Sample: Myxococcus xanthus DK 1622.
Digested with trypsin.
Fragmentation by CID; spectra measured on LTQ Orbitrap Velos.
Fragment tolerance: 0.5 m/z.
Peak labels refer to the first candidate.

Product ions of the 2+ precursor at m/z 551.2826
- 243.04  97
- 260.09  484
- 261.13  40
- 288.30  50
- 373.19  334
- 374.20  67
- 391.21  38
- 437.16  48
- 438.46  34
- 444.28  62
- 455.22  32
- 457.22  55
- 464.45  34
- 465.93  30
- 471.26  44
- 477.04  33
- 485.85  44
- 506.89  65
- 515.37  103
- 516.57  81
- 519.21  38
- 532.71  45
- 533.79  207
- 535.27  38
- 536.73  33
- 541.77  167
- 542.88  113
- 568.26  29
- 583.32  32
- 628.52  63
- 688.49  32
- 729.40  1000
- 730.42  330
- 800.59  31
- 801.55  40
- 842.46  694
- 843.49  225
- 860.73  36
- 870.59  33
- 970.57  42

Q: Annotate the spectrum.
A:
ion	m/z
b2-NH3	243.04
b2	260.09
b3	373.19
y3	391.21
y4-H2O	444.28
y9²⁺	485.85
y5	519.21
b5	583.32
y7	729.40
y7+i	730.42
y8	842.46
y8+i	843.49
y9	970.57

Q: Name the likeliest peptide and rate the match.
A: {"MQLPLGAEDK": "99%"}

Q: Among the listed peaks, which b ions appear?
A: b2, b3 and b5.

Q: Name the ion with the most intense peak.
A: mz=729.40; ion=y7; description=the last 7 residues (PLGAEDK), charge 1+

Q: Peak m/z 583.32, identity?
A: At m/z 583.32 the ion is b5, which denotes the first 5 residues (MQLPL), charge 1+.

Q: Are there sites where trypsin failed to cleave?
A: Missed cleavages: none.